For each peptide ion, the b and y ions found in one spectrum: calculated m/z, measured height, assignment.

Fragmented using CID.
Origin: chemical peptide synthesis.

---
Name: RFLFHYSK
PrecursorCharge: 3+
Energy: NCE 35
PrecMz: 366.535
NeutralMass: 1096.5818
mz: [147.113,199.108,209.134,234.145,267.637,282.668,304.177,341.171,351.198,397.208,417.261,432.729,471.248,476.245,534.267,564.329,681.336,701.388,794.420,864.452,941.488,951.484]
intensity: [106,31,3,117,517,6,124,111,794,905,665,302,28,580,377,999,50,185,15,2,7,1]
assignment: ["y1","y3^2+","b3^2+","y2","y4^2+","b4^2+","b2","y5^2+","b5^2+","y3","b3","b6^2+","y7^2+","b7^2+","y4","b4","y5","b5","y6","b6","y7","b7"]

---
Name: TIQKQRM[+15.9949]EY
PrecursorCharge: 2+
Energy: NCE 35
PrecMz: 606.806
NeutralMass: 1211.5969
mz: [182.081,215.139,236.150,343.198,371.663,435.711,451.747,458.159,471.293,499.740,516.269,556.282,599.351,614.260,742.319,755.452,870.414,902.488,998.472]
intensity: [5,227,7,239,8,93,171,127,61,813,999,86,253,187,695,158,636,21,475]
assignment: ["y1","b2","b4^2+","b3","y5^2+","y6^2+","b7^2+","y3","b4","y7^2+","b8^2+","y8^2+","b5","y4","y5","b6","y6","b7","y7"]

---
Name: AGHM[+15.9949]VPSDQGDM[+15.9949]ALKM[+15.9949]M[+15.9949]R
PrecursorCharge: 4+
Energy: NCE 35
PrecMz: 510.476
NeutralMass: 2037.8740
mz: [175.119,237.461,256.618,261.140,266.125,299.146,305.144,310.152,322.154,348.494,348.660,355.688,367.501,391.207,406.174,410.188,413.160,448.530,464.724,469.190,470.203,498.714,512.229,522.238,524.238,550.748,556.227,573.250,591.926,597.285,614.778,622.261,629.745,637.612,656.620,665.264,672.291,696.313,710.369,715.807,721.806,764.334,781.406,785.853,811.340,928.441,932.888,939.399,1100.490,1329.520]
intensity: [7,1,36,6,25,48,97,2,4,151,151,13,3,19,308,105,69,311,90,39,333,101,29,69,12,999,21,11,8,22,529,4,22,11,34,333,372,65,1,306,72,136,3,5,36,2,2,1,1,1]
assignment: ["y1","y5^3+","b5^2+","y6^3+","b3","y4^2+","b6^2+","y7^3+","y2","y8^3+","b7^2+","y5^2+","y9^3+","y6^2+","b8^2+","y10^3+","b4","y11^3+","y7^2+","y3","b9^2+","b10^2+","b5","y8^2+","b15^3+","y9^2+","b11^2+","b16^3+","y15^3+","y4","y10^2+","b17^3+","b12^2+","y16^3+","y17^3+","b13^2+","y11^2+","b7","y5","y12^2+","b14^2+","y13^2+","y6","b15^2+","b8","y7","b17^2+","b9","y9","b13"]

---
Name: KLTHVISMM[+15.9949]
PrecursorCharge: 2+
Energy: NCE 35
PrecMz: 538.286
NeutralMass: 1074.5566
mz: [166.053,242.186,290.184,297.094,343.234,367.172,384.126,390.242,417.696,455.763,474.238,480.293,497.210,579.361,596.278,692.445,733.337,779.477,834.385,910.518,947.469]
intensity: [372,42,3,264,64,11,519,41,60,200,34,231,523,491,118,999,158,227,111,511,60]
assignment: ["y1","b2","b5^2+","y2","b3","y6^2+","y3","b7^2+","y7^2+","b8^2+","y8^2+","b4","y4","b5","y5","b6","y6","b7","y7","b8","y8"]

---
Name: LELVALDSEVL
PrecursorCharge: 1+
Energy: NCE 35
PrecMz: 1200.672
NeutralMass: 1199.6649
mz: [356.218,447.245,455.286,526.324,639.408,675.356,746.393,754.435,841.467,845.461,958.546,970.509,1069.578,1087.588]
intensity: [3,1,7,32,84,19,31,100,90,9,18,549,999,17]
assignment: ["b3","y4","b4","b5","b6","y6","y7","b7","b8","y8","y9","b9","b10","y10"]

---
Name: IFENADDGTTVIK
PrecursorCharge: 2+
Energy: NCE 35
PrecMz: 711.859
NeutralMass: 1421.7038
mz: [260.197,261.160,359.265,390.202,424.722,460.240,460.313,504.245,517.262,561.361,575.282,581.783,618.382,655.317,690.309,733.409,805.336,848.436,862.358,919.473,963.405,1033.516,1064.453,1162.559,1163.521,1276.606,1309.627]
intensity: [158,231,60,116,2,196,196,97,5,54,273,209,283,366,115,269,117,896,18,344,73,694,33,999,433,146,43]
assignment: ["y2","b2","y3","b3","y8^2+","y9^2+","y4","b4","y10^2+","y5","b5","y11^2+","y6","y12^2+","b6","y7","b7","y8","b8","y9","b9","y10","b10","y11","b11","b12","y12"]

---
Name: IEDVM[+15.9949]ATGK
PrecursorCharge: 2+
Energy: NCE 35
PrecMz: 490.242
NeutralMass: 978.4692
mz: [147.113,188.613,204.134,243.134,305.182,311.665,358.161,369.179,376.219,433.700,457.229,523.254,604.265,622.323,675.302,737.350,776.349,833.371,866.392]
intensity: [1,1,34,287,24,2,65,6,38,14,31,82,28,74,17,999,29,9,136]
assignment: ["y1","y4^2+","y2","b2","y3","y6^2+","b3","y7^2+","y4","y8^2+","b4","y5","b5","y6","b6","y7","b7","b8","y8"]

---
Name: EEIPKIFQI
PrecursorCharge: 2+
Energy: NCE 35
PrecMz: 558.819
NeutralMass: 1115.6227
mz: [259.092,260.160,299.166,372.177,373.234,407.229,429.242,429.776,469.229,520.313,597.324,648.408,710.408,745.461,857.477,858.545,985.535]
intensity: [143,144,33,132,251,60,39,100,27,154,24,50,16,999,85,106,104]
assignment: ["b2","y2","b5^2+","b3","y6^2+","y3","b7^2+","y7^2+","b4","y4","b5","y5","b6","y6","b7","y7","b8"]

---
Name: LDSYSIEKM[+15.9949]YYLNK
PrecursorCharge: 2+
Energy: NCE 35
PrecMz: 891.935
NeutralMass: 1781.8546
mz: [261.156,316.150,374.240,479.214,488.252,537.303,542.255,552.773,566.246,609.315,623.787,652.831,679.330,700.366,705.318,734.363,761.860,777.879,808.372,818.882,835.393,847.402,936.467,975.497,1083.503,1104.539,1217.623,1246.566,1304.656,1409.629,1467.719,1522.713,1554.751,1636.756,1669.778]
intensity: [43,29,87,16,12,114,7,13,26,33,9,89,56,113,29,85,13,999,52,42,89,192,30,233,52,266,106,92,131,131,9,117,12,52,1]
assignment: ["y2","b3","y3","b4","y7^2+","y4","b9^2+","y8^2+","b5","y9^2+","b10^2+","y10^2+","b6","y5","b11^2+","y11^2+","b12^2+","y12^2+","b7","b13^2+","y13^2+","y6","b8","y7","b9","y8","y9","b10","y10","b11","y11","b12","y12","b13","y13"]